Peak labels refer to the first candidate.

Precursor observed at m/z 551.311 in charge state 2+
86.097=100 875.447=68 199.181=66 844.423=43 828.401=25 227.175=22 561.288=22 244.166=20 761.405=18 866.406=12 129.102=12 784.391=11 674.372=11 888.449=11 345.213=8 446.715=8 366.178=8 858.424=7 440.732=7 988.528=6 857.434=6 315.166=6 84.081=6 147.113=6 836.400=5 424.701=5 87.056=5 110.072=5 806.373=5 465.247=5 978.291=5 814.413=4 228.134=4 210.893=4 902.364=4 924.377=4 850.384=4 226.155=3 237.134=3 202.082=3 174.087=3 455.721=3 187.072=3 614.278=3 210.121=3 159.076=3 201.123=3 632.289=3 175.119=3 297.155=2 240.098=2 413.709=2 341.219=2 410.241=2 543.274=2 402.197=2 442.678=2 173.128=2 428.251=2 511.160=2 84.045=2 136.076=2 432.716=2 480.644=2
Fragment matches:
m/z 147.113: y1
m/z 244.166: y2
m/z 345.213: y3
m/z 561.288: y5
m/z 674.372: y6
m/z 761.405: y7
m/z 875.447: y8
m/z 988.528: y9
m/z 227.175: b2
m/z 341.219: b3
m/z 428.251: b4
m/z 129.102: y1-H2O
m/z 226.155: y2-H2O
m/z 543.274: y5-H2O
m/z 857.434: y8-H2O
m/z 858.424: y8-NH3
m/z 410.241: b4-H2O
m/z 199.181: a2
m/z 173.128: internal SI-CO
m/z 174.087: internal NS-CO
m/z 201.123: internal SI
m/z 202.082: internal NS
m/z 228.134: internal LN
m/z 297.155: internal LNS-H2O
m/z 315.166: internal LNS
m/z 402.197: internal NSIS
m/z 84.045: imm. E-H2O
m/z 84.081: imm. K-NH3
m/z 86.097: imm. L/I
m/z 87.056: imm. N
Ranking: {"LLNSISETPK": "confident, 99%"}
Mods: none; Elemental formula: C48H84N12O17; Calculated mass: 1100.6077 Da; Bond coverage: 8 of 9; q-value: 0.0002; Protein match: ArnR1-like winged helix-turn-helix domain-containing protein (NVIE_010840, A0A060HQ51); Observed mass: 1100.607 Da

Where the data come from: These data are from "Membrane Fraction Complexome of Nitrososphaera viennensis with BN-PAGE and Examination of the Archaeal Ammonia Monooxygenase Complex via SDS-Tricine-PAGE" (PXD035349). Sample: Nitrososphaera viennensis EN76. Sample conditions: strain: EN76; material: membrane fraction; medium: freshwater medium with ammonium chloride and pyruvate; setting: continuous bioreactor culture; extract: n-dodecyl-beta-D-maltoside solubilised membrane proteins, gel bands. enzyme=trypsin. Acquisition instrument: Q Exactive HF. Charge deconvolution was applied to those fragments whose charge was readable.